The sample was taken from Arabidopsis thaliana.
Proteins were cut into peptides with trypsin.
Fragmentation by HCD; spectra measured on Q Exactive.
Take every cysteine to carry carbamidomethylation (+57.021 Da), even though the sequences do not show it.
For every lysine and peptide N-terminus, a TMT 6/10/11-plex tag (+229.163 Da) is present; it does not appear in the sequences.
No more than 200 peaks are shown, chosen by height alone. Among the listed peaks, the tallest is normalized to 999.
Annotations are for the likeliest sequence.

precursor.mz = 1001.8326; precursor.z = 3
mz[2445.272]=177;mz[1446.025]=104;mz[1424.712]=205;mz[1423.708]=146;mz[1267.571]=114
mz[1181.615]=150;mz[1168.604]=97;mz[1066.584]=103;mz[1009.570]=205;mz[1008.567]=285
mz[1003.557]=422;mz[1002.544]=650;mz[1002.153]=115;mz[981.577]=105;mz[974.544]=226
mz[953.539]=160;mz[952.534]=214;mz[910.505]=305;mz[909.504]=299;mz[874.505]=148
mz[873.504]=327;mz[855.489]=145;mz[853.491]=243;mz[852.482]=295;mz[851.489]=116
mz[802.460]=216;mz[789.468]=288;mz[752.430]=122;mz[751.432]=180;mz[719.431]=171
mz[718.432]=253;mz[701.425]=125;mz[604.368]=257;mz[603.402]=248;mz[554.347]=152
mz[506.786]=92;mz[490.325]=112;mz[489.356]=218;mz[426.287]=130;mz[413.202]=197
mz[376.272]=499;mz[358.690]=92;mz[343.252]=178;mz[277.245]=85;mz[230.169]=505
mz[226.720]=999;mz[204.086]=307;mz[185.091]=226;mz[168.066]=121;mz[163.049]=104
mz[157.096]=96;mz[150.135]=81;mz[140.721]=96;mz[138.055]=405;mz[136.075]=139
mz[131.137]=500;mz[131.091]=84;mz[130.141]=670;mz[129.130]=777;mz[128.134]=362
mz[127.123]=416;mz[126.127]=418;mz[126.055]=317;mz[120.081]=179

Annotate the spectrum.
376.27 (y1); 489.36 (y2); 603.40 (y3); 718.43 (y4); 789.47 (y5); 952.53 (y6); 1168.60 (y8); 343.25 (b1); 490.33 (b2); 604.37 (b3); 751.43 (b4); 852.48 (b5); 909.50 (b6); 1008.57 (b7); 1423.71 (b11); 157.10 (internal-GV); 185.09 (internal-PS); 413.20 (internal-DPSL); 120.08 (imm(F)); 136.08 (imm(Y)); 230.17 (cleaved tag); 126.13 (reporter ion); 127.12 (reporter ion); 128.13 (reporter ion); 129.13 (reporter ion); 130.14 (reporter ion); 131.14 (reporter ion); 719.43 (y4 isotope); 752.43 (b4 isotope); 853.49 (b5 isotope); 910.51 (b6 isotope); 953.54 (y6 isotope); 1009.57 (b7 isotope); 1424.71 (b11 isotope)

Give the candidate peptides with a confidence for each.
LFNFTGVGDQDPSLDSEYADNLK
Estimated confidence: confident, 99%
Competing matches: -

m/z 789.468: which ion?
It is y5 at m/z 789.468: the last 5 residues (ADNLK), charge 1+.

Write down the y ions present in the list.
y1, y2, y3, y4, y5, y6 and y8.

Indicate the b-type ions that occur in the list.
b1, b2, b3, b4, b5, b6, b7 and b11.

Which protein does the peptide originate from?
Peroxidase 39 (PER39, Q9SUT2), residues 206 to 228; number of other genes with the same peptide: 2.